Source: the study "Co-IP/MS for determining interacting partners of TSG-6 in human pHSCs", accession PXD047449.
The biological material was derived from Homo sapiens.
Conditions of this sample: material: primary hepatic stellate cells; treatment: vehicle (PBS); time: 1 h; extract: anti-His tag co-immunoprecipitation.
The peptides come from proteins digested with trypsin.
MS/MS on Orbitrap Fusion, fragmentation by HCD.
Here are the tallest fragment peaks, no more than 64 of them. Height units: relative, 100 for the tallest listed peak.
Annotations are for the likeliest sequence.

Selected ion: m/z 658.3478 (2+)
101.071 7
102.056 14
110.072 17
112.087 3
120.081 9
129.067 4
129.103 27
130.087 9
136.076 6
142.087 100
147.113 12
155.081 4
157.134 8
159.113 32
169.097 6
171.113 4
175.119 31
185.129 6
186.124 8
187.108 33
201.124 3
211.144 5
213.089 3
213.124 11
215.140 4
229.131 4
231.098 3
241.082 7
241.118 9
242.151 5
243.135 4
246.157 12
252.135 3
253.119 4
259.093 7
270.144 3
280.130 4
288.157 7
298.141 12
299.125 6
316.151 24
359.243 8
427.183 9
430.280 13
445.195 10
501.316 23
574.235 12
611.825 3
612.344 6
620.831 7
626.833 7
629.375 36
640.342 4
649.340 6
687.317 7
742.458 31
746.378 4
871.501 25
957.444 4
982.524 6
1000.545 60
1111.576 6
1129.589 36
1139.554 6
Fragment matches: 1000.55 is y9 | 629.38 is y6 | 1129.59 is y10 | 159.11 is a1 | 175.12 is y1 | 742.46 is y7 | 871.50 is y8 | 316.15 is b2 | 501.32 is y5 | 102.06 is Imm-E | 430.28 is y4 | 246.16 is y2 | 298.14 is b2-H2O | 574.24 is b4 | 445.20 is b3 | 427.18 is b3-H2O | 157.13 is int(AL-CO) | 359.24 is y3 | 288.16 is a2 | 259.09 is int(EE) | 241.08 is int(EE-H2O) | 101.07 is Imm-Q | 687.32 is b5 | 982.52 is y9-H2O | 1111.58 is y10-H2O | 299.13 is b2-NH3 | 649.34 is precursor-H2O^2+ | 185.13 is int(AL) | 612.34 is y6-NH3 | 242.15 is int(LQ) | 243.14 is int(EL) | 229.13 is y2-NH3 | 215.14 is int(EL-CO) | 231.10 is int(EE-CO) | 112.09 is Imm-R-NH3
Plausible peptides:
1. K(+58.01)EEELQAALAR: 70%
Measured neutral mass: 1314.681 Da